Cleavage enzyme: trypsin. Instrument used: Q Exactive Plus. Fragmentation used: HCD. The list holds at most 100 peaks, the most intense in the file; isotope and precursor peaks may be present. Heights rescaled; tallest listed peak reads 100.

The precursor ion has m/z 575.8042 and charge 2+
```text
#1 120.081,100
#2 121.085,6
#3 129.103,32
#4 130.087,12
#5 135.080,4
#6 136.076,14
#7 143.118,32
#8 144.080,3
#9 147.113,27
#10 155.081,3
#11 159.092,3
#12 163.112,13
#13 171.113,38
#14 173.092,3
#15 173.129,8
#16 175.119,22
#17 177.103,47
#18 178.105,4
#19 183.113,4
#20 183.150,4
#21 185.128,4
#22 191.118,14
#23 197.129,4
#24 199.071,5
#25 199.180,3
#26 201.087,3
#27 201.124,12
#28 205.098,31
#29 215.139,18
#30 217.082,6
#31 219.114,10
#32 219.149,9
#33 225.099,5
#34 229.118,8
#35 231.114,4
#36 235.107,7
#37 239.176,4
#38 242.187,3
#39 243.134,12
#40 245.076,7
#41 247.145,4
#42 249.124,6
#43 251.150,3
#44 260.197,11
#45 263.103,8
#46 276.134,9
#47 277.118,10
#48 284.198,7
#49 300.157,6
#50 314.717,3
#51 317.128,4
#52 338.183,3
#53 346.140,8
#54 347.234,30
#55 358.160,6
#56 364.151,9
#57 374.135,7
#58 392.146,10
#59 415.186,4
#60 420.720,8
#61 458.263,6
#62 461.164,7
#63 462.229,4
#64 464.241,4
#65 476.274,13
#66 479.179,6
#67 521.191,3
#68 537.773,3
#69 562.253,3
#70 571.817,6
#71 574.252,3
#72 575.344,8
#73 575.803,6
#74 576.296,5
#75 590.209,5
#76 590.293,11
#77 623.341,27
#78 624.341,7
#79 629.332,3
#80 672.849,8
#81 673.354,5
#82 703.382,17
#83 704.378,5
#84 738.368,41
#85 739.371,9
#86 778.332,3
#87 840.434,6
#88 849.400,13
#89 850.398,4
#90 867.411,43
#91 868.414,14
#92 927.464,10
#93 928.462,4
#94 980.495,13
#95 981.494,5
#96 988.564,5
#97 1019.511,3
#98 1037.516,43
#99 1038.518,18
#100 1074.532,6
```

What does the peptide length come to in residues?
10 amino acid residues.

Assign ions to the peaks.
120.081 -> immonium F, 867.411 -> y7, 1037.516 -> y9, 738.368 -> y6, 171.113 -> b2, 143.118 -> a2, 129.103 -> y1-H2O, 623.341 -> y5, 147.113 -> y1, 1038.518 -> y9 isotope, 215.139 -> internal LE-CO, 868.414 -> y7 isotope, 849.400 -> y7-H2O, 476.274 -> y4, 980.495 -> y8, 201.124 -> internal SL, 243.134 -> internal LE, 130.087 -> y1-NH3, 260.197 -> y2, 277.118 -> internal FE, 392.146 -> internal EDF, 364.151 -> internal FES, 739.371 -> y6 isotope, 346.140 -> internal FES-H2O, 173.129 -> internal SL-CO, 263.103 -> internal DF, 245.076 -> internal ED, 235.107 -> internal DF-CO, 624.341 -> y5 isotope, 284.198 -> b3, 374.135 -> internal EDF-H2O, 121.085 -> immonium F isotope, 575.803 -> parent++, 358.160 -> internal LED, 300.157 -> internal GLE, 249.124 -> internal FE-CO, 217.082 -> internal ES, 479.179 -> internal DFES, 458.263 -> y4-H2O, 199.071 -> internal ES-H2O, 981.494 -> y8 isotope, 183.113 -> internal SL-H2O, 850.398 -> y7-H2O isotope, 415.186 -> internal GLED, 521.191 -> internal EDFE, 1019.511 -> y9-H2O, 242.187 -> y2-H2O

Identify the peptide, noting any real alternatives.
LGLEDFESLK
Confidence: 99%
Next best: none found
Another precursor seems to contribute: GFAFVEFSHLQDATR, 3+, precursor 575.62. Ions: 175.119 -> y1, 205.098 -> b2, 276.134 -> b3, 462.229 -> y4, 590.293 -> y5, 840.434 -> y7, 927.464 -> y8, 1074.532 -> y9